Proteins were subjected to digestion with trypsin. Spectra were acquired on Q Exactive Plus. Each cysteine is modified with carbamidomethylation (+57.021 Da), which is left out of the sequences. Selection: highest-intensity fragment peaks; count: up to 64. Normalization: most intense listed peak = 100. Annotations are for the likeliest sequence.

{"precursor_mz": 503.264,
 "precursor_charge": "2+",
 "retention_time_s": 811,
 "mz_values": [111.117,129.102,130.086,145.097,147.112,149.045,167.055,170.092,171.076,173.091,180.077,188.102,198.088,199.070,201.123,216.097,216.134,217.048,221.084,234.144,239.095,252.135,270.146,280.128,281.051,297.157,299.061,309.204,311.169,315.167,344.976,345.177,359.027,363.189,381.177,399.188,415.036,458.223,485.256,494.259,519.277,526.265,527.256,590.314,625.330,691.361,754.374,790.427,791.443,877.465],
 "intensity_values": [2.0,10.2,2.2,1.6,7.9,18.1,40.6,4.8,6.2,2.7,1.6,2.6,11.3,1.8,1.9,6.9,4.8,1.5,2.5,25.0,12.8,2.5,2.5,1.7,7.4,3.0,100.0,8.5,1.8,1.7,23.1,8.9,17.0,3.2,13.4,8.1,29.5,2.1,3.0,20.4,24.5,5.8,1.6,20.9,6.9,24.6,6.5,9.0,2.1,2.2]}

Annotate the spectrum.
y1: 147.112
y2: 234.144
y3: 363.189
y5: 519.277
y6: 590.314
y7: 691.361
y8: 790.427
y9: 877.465
b2: 216.097
b3: 315.167
y1-H2O: 129.102
y1-NH3: 130.086
y2-H2O: 216.134
y3-H2O: 345.177
b2-H2O: 198.088
b2-NH3: 199.070
b3-H2O: 297.157
b4-NH3: 399.188
b6-H2O: 526.265
b6-NH3: 527.256
b7-H2O: 625.330
b8-H2O: 754.374
a2: 188.102
prec-H2O(2+): 494.259

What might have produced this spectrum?
1. QSVTAGVESK	confident, 99%

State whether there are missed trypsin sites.
Missed sites: 0.